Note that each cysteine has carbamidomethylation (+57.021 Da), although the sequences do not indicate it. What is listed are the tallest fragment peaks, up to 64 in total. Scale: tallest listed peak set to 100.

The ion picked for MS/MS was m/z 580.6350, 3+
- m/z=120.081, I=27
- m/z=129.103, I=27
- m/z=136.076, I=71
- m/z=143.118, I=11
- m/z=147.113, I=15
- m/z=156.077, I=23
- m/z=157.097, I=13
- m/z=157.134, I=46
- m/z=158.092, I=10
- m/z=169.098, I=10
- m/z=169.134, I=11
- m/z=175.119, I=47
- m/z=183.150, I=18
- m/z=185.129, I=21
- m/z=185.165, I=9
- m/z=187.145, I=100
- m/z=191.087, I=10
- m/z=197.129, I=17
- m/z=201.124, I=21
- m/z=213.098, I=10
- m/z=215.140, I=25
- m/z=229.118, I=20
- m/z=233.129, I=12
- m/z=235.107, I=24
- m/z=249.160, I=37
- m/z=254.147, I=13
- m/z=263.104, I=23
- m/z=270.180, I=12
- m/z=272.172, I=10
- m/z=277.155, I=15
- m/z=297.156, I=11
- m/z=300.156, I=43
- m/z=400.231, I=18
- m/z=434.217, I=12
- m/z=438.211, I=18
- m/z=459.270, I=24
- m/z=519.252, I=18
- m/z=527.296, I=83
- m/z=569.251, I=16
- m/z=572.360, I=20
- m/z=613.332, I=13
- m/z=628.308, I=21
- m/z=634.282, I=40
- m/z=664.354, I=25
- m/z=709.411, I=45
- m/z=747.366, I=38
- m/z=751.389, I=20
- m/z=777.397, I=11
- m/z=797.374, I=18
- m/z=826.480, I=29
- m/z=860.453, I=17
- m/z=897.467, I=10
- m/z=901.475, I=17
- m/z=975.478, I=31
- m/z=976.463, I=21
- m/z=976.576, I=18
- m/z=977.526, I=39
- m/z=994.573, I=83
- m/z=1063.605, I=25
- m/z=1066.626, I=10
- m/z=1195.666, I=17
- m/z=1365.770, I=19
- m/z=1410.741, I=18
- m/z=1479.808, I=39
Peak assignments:
- y(1), 156.08
- a(2), 187.15
- b(2)-H2O, 197.13
- y(2), 213.10
- b(2), 215.14
- y(5), 438.21
- y(6), 569.25
- y(10), 977.53
- y(14), 1410.74
ID: TLDPAQHPVIVMGPAGH
Match confidence: 90%
Alternatives: none close
Modified residues: none; Formula: C77H122N22O22S; Monoisotopic mass: 1738.8825 Da; Precursor error: +0.4 ppm; Cleavages seen: 7 of 16; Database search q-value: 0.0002; Source protein: L,D-transpeptidase catalytic domain (SRIMR7_23925, A0ABY3Z4G4); Neutral mass: 1738.883 Da

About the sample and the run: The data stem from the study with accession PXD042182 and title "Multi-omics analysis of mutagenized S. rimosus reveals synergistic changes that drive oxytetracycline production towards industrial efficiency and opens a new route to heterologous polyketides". Taxonomy: Streptomyces rimosus subsp. rimosus. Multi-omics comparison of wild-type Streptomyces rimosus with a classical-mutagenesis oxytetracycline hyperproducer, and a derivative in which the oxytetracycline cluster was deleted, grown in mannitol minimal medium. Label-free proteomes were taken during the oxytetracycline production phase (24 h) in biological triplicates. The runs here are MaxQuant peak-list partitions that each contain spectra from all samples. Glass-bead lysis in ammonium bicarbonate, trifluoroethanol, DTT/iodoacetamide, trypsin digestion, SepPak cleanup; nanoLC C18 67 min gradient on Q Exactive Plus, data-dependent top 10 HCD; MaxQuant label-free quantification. Conditions of this sample: material: cells. Proteins were proteolysed with trypsin. Charge deconvolution was applied to those fragments whose charge was readable.